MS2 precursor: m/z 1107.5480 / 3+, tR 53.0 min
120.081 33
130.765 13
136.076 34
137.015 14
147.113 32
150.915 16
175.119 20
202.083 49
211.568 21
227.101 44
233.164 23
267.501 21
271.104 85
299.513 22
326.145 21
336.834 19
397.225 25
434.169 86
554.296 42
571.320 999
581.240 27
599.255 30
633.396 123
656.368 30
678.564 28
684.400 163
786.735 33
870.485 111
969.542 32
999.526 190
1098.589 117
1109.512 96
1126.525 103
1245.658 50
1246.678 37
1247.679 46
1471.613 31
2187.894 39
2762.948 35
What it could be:
1. TKEVDQQLLSVQTRNSSC[+57.0215]FVEWIPNNVK with an M+1 precursor (long shot)
2. TKEVDQQLLSVQTRN[+0.9840]SSC[+57.0215]FVEWIPNNVK (long shot)
3. TKEVDQ[+0.9840]QLLSVQTRNSSC[+57.0215]FVEWIPNNVK (long shot)
4. TKEVDQQLLSVQ[+0.9840]TRNSSC[+57.0215]FVEWIPNNVK (long shot)
Neutral mass: 3319.622 Da (M+1 peak)
Annotation, taking the likeliest candidate: 120.081 = F immonium, 147.113 = y1, 202.083 = int(NS), 326.145 = int(PNN), 397.225 = int(WIP), 554.296 = y5-NH3, 571.320 = y5, 684.400 = y6, 870.485 = y7, 999.526 = y8, 1098.589 = y9, 1245.658 = y10

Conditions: Biological source: Homo sapiens. Fragmentation was done with HCD.